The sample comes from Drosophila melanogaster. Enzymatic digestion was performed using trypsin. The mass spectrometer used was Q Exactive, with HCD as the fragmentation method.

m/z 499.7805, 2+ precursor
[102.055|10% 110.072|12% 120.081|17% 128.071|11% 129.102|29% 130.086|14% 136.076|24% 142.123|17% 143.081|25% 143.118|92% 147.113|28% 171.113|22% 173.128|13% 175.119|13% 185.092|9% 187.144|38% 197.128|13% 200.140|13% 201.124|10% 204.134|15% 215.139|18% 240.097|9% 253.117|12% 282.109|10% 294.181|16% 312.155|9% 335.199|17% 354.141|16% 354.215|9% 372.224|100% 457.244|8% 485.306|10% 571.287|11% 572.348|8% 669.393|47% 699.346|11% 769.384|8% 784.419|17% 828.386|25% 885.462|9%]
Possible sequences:
1. ITDPSLPAGK	high
Formula: C44H75N11O15
Theoretical neutral mass: 997.5444 Da
Precursor mass error: +2.0 ppm
Share of listed intensity explained: 51%
Backbone bonds with an ion: 7 of 9
From protein: SD04973p (anon-WO0118547.91, Q960E4)
Position in protein: 24-33
Taxon: Drosophila melanogaster
Fragment matches: 129.102 is y1-H2O, 130.086 is y1-NH3, 147.113 is y1, 173.128 is internal-SL-CO, 185.092 is internal-PS, 187.144 is a2, 197.128 is b2-H2O, 201.124 is internal-SL, 204.134 is y2, 215.139 is b2, 312.155 is b3-H2O, 335.199 is y7++, 354.215 is y4-H2O, 372.224 is y4, 485.306 is y5, 669.393 is y7, 784.419 is y8, 885.462 is y9